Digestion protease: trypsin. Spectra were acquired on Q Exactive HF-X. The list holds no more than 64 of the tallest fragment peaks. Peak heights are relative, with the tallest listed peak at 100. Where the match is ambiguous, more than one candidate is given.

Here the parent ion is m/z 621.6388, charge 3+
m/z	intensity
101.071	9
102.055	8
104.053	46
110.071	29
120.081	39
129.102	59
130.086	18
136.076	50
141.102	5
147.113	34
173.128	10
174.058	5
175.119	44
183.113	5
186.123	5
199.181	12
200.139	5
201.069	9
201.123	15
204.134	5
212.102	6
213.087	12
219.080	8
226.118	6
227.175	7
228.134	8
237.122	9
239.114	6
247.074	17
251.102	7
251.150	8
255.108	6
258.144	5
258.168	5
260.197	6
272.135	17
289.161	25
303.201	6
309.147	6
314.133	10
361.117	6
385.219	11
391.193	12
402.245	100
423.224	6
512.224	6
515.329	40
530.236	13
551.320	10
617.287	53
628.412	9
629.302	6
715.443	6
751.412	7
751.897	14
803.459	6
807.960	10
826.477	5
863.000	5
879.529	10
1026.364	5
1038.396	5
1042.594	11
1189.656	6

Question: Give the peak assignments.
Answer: y1 +K 147.113, y2 +I 260.197, y4 +YQ 551.320, y7 +SLK 879.529, y8 +Y 1042.594, y9 +F 1189.656, y12^2 +PDT 751.897, b2 +MD 247.074, b3 +N 361.117, y1-H2O 129.102, y1-NH3 130.086, a2 219.080, internal PDT 314.133, imm(Q) 101.071, imm(M) 104.053, imm(F) 120.081, imm(Y) 136.076

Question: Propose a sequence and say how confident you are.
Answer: MDNPDTFYSLKYQIK (99%)

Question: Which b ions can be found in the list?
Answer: b2 and b3.

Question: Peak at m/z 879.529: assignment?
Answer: The signal at m/z 879.529 is annotated y7: the last 7 residues (SLKYQIK), charge 1+.